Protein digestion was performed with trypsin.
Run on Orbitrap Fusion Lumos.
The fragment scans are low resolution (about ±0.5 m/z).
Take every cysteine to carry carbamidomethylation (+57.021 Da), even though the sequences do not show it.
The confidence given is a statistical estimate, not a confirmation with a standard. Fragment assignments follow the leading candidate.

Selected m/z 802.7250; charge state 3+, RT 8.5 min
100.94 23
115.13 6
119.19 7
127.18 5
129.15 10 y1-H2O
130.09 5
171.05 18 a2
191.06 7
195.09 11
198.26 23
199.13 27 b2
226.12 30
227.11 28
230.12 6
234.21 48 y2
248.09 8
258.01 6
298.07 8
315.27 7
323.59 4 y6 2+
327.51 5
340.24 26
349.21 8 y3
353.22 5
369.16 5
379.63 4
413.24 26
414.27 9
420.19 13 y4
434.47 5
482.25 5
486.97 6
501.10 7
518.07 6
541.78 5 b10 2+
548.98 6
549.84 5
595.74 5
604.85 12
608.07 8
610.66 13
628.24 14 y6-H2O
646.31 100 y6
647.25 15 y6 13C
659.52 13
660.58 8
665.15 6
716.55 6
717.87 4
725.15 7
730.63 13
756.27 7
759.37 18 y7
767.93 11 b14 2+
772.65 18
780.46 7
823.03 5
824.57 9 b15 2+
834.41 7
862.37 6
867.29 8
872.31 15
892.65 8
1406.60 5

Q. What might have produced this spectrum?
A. {"TPQPCSRPASPEPELLPEADSK": "99%"}